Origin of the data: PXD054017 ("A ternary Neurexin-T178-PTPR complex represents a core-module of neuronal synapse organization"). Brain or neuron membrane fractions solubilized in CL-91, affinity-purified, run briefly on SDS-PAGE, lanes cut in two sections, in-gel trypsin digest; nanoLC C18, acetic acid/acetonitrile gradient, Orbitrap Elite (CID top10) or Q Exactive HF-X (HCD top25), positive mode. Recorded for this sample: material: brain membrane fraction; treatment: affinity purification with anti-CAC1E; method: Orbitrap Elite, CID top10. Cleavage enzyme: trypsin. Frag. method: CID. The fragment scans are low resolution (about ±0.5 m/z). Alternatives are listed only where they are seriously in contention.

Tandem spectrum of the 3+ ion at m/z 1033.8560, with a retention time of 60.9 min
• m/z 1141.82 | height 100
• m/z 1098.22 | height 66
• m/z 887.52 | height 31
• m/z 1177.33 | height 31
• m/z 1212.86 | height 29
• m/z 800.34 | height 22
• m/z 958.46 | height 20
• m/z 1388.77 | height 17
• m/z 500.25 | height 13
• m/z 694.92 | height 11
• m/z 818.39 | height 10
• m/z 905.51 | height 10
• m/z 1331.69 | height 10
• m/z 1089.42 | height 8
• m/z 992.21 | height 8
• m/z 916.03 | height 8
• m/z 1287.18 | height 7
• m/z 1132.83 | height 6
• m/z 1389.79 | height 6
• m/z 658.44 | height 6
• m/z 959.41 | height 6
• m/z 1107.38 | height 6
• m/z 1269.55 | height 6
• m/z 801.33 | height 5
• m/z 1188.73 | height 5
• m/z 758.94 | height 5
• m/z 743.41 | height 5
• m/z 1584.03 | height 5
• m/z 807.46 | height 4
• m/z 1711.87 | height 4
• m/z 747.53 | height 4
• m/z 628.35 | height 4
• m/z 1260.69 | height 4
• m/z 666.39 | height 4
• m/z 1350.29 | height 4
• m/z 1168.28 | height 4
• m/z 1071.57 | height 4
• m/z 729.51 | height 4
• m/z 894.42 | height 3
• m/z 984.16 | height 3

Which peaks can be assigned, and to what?
500.25 [y4+] | 628.35 [y5+ +Q] | 743.41 [y6+ +D] | 800.34 [y7+ +G] | 887.52 [y8+ +S] | 958.46 [y9+ +A] | 1331.69 [y12+ +PYL] | 666.39 [y12++] | 1388.77 [y13+ +G] | 694.92 [y13++] | 758.94 [y14++ +Q] | 916.03 [y17++ +SNL] | 1098.22 [y21++] | 1141.82 [y22++ +S] | 1177.33 [y23++ +A] | 1212.86 [y24++ +A] | 747.53 [b8+] | 818.39 [b9+ +A] | 905.51 [b10+ +S] | 1584.03 [b17+] | 1711.87 [b18+ +Q] | 1107.38 [b23++] | 1168.28 [y23-H2O++] | 658.44 [b7-H2O+] | 729.51 [b8-H2O+] | 801.33 [y7+ isotope] | 959.41 [y9+ isotope] | 1389.79 [y13+ isotope]

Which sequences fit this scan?
#1 TM[Oxidation]ATAALAASPAPVSNLQGPYLASGDQPLDR, probability 0.99